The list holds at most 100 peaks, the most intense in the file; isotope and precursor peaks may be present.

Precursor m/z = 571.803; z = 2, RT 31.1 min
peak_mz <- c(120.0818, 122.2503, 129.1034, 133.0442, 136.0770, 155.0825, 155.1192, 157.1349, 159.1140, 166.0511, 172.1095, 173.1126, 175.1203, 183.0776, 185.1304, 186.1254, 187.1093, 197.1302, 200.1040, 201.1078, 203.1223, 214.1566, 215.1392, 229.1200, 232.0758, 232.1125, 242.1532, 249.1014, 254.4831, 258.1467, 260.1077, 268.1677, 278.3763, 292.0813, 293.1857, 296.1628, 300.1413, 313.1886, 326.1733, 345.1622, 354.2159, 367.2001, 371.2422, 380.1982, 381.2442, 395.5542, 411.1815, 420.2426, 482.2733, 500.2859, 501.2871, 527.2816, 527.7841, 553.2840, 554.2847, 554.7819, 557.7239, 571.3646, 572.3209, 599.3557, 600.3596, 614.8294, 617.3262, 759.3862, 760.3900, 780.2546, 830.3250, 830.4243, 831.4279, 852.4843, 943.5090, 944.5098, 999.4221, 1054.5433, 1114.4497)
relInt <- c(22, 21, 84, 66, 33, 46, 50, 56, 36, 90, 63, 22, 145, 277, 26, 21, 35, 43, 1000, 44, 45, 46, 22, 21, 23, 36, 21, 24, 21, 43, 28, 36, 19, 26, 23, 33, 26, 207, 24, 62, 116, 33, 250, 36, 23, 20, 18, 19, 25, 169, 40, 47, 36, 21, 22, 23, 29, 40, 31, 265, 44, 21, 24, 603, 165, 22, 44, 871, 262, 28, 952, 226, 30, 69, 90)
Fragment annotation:
y1 +R	175.1203
y3 +PV	371.2422
y4 +E	500.2859
y5 +V	599.3557
y6 +C[+57.0215]	759.3862
y6++	380.1982
y7 +A	830.4243
y8 +L	943.5090
b2 +AQ	200.1040
b3 +L	313.1886
y3-NH3	354.2159
y4-H2O	482.2733
y9-NH3	1054.5433
y9-H2O++	527.2816
b2-NH3	183.0776
b3-NH3	296.1628
b4-NH3	367.2001
a2	172.1095
int. LA-CO	157.1349
int. LA	185.1304
int. PV	197.1302
int. QL-CO	214.1566
int. VE	229.1200
int. AC[+57.0215]	232.0758
int. C[+57.0215]V-CO	232.1125
int. QL	242.1532
int. C[+57.0215]V	260.1077
int. VEP	326.1733
int. LAC[+57.0215]	345.1622
imm C(cam)	133.0442
b2 iso1	201.1078
y4 iso1	501.2871
y9-H2O++ iso1	527.7841
y5 iso1	600.3596
y6 iso1	760.3900
y7 iso1	831.4279
y8 iso1	944.5098
Leading candidate: AQLAC[+57.0215]VEPVR (very high, 99%)
Modifications: carbamidomethylation on C5 | Chemical formula: C48H83N15O15S | Explained intensity: 84% | Precursor neutral mass: 1141.591 Da | Cleavage: one end was not made by the enzyme

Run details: Protease used: trypsin. Instrument used: Orbitrap Exploris 480. Fragmentation used: HCD.